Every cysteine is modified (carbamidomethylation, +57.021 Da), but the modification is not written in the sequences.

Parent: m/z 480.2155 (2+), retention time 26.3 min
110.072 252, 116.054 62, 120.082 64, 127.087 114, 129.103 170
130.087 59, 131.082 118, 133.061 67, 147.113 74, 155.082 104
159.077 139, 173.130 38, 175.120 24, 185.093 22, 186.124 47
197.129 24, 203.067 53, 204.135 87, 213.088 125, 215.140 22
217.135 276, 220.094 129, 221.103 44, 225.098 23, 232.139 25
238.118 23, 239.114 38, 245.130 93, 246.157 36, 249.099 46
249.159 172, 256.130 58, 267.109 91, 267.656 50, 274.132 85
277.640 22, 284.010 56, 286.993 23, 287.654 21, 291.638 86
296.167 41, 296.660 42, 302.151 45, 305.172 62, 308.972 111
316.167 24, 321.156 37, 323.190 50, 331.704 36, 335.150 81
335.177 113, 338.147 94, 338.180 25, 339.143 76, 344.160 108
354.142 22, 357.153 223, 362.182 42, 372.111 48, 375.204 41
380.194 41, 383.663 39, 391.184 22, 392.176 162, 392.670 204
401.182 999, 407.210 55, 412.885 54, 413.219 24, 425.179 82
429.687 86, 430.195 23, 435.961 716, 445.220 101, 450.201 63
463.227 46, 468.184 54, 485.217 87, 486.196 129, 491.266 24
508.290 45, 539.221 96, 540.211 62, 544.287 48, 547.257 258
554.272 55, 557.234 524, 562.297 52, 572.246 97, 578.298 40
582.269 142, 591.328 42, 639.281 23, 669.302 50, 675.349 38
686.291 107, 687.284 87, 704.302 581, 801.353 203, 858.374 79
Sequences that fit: {"TGPFAEHSN": "99%"}
Modifications: none | Intensity explained: 57% | Backbone bonds with an ion: 8 of 8 | Observed mass: 958.416 Da | Order taken from the database: none
Assignments:
* 133.06 = y1
* 220.09 = y2
* 357.15 = y3
* 486.20 = y4
* 557.23 = y5
* 704.30 = y6
* 801.35 = y7
* 401.18 = y7(2+)
* 858.37 = y8
* 159.08 = b2
* 256.13 = b3
* 203.07 = y2-17
* 339.14 = y3-18
* 468.18 = y4-18
* 539.22 = y5-18
* 540.21 = y5-17
* 686.29 = y6-18
* 392.18 = y7-18(2+)
* 392.67 = y7-17(2+)
* 238.12 = b3-18
* 131.08 = a2
* 127.09 = int(GP-28)
* 155.08 = int(GP)
* 217.14 = int(PF-28)
* 225.10 = int(HS)
* 239.11 = int(EH-28)
* 245.13 = int(PF)
* 249.10 = int(EH-18)
* 267.11 = int(EH)
* 302.15 = int(GPF)
* 316.17 = int(PFA)
* 338.15 = int(AEH)
* 354.14 = int(EHS)
* 425.18 = int(AEHS)
* 485.22 = int(FAEH)
* 582.27 = int(PFAEH)
* 669.30 = int(PFAEHS)
* 110.07 = immonium H
* 120.08 = immonium F

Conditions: Source species: Homo sapiens. Fragmentation was done with HCD.